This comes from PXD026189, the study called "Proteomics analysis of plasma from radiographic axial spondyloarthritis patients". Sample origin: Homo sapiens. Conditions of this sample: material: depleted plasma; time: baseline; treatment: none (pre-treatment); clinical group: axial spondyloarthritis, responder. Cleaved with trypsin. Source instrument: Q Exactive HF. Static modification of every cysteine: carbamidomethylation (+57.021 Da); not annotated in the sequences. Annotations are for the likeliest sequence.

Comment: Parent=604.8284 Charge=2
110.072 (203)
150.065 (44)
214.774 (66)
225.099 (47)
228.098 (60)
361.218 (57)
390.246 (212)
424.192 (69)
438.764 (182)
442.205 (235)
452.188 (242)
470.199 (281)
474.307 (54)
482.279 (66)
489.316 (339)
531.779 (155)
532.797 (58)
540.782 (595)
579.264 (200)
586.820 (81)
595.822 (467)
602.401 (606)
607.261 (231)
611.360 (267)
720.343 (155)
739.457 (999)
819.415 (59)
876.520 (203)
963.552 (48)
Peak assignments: 110.072 -> Imm-H, 225.099 -> SH internal, 228.098 -> b3-H2O, 390.246 -> y3, 438.764 -> y7 2+, 442.205 -> a5, 452.188 -> b5-H2O, 470.199 -> b5, 482.279 -> y8 2+, 489.316 -> y4, 531.779 -> b10 2+, 532.797 -> y9 2+, 579.264 -> a6, 595.822 -> precursor-H2O 2+, 602.401 -> y5, 607.261 -> b6, 720.343 -> b7, 739.457 -> y6, 819.415 -> b8, 876.520 -> y7, 963.552 -> y8
Peptide call: GSTSHHLVSRK - confident
Modifications: none; Calculated monoisotopic mass: 1207.6422 Da; Mass error: +0.1 ppm; Intensity explained: 80%; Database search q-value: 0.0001; Source protein: Apolipoprotein B-100 (APOB, P04114); Residues: 1948-1958; Protein's organism: Homo sapiens